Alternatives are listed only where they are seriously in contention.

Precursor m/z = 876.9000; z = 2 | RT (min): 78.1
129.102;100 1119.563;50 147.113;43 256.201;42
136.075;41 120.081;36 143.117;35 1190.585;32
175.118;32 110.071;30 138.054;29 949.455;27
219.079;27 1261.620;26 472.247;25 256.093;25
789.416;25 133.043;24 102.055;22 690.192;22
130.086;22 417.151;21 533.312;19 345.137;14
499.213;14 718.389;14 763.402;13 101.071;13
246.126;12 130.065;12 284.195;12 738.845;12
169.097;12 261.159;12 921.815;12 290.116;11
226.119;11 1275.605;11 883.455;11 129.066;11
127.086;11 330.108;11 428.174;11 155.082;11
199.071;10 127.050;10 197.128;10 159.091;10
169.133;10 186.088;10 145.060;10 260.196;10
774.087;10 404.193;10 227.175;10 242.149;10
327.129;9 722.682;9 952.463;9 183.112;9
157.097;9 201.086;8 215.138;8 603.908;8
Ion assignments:
- y1 +K, 147.113
- y2 +L, 260.196
- y4 +C(cam)I, 533.312
- y6 +GQ, 718.389
- y7 +A, 789.416
- y8 +C(cam), 949.455
- y10 +GL, 1119.563
- y11 +A, 1190.585
- y12 +A, 1261.620
- b2 +GS, 145.060
- b4 +EA, 345.137
- y1-H2O, 129.102
- y1-NH3, 130.086
- b2-H2O, 127.050
- b3-H2O, 256.093
- b4-H2O, 327.129
- b5-CH4SO, 428.174
- b6-CH4SO, 499.213
- internal-AGL, 242.149
- internal-AM(ox)A, 290.116
- internal-C(cam)AGQ, 417.151
- Q immonium, 101.071
- E immonium, 102.055
- C(cam) immonium, 133.043
Ranked matches: {"GSEAM(ox)AAGLC(cam)AGQC(cam)ILK": "fairly confident"}
Modifications: oxidation on M5, carbamidomethylation on C10 and carbamidomethylation on C14
Calculated mass: 1751.8005 Da
Precursor error: -8.6 ppm
Backbone bonds with an ion: 11 of 16
From protein: Phosphatidylinositol 3,4,5-trisphosphate-dependent Rac exchanger 1 protein (PREX1, Q8TCU6)
Residues: 737-753
Species: Homo sapiens
Stretches of unproven order: G1-S2, E3-A4, G8-L9, G12-Q13, C14-I15

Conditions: The biological source of the sample is Homo sapiens. Sample conditions: material: peripheral blood mononuclear cells; treatment: inflammatory stimulation; extract: cytoplasmic protein fraction; method: Q Exactive, shotgun LC-MS/MS. Enzymatic digestion was performed using trypsin. Fragmentation mode: HCD.